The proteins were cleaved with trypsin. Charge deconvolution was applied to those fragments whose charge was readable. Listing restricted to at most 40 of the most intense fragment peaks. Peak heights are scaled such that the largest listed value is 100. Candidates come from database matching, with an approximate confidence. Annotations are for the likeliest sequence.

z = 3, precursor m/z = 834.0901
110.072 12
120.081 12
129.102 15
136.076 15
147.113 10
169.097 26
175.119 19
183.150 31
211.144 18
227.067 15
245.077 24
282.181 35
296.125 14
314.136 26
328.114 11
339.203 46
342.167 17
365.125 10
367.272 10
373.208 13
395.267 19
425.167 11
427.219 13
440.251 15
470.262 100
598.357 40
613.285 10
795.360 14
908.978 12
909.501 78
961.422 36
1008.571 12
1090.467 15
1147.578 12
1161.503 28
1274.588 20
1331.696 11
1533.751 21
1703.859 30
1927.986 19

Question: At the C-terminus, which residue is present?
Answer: That is lysine (K).

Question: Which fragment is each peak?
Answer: 147.113 = y1 | 373.208 = y3 | 470.262 = y4 | 598.357 = y5 | 909.501 = y8 | 1008.571 = y9 | 1331.696 = y12 | 1533.751 = y14 | 1703.859 = y16 | 908.978 = y17²⁺ | 245.077 = b2 | 129.102 = y1-H2O | 1927.986 = y18-NH3 | 227.067 = b2-H2O | 328.114 = b3-H2O | 425.167 = b4-H2O | 183.150 = internal PL-CO | 211.144 = internal PL | 296.125 = internal DTP-H2O | 314.136 = internal DTP | 339.203 = internal PLQ | 427.219 = internal DTPL | 440.251 = internal TPLQ | 110.072 = immonium H

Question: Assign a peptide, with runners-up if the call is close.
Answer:
#1 EDTPLQLGLSN[Deamidated]GHEVPVDKPPEK (prob. 95%)

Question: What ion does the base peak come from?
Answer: The signal at m/z 470.262 corresponds to y4, namely the last 4 residues (PPEK), charge 1+.

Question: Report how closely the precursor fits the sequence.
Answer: Against the calculated m/z of 834.0904, the error is -0.3 ppm.

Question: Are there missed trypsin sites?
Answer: Count: 0.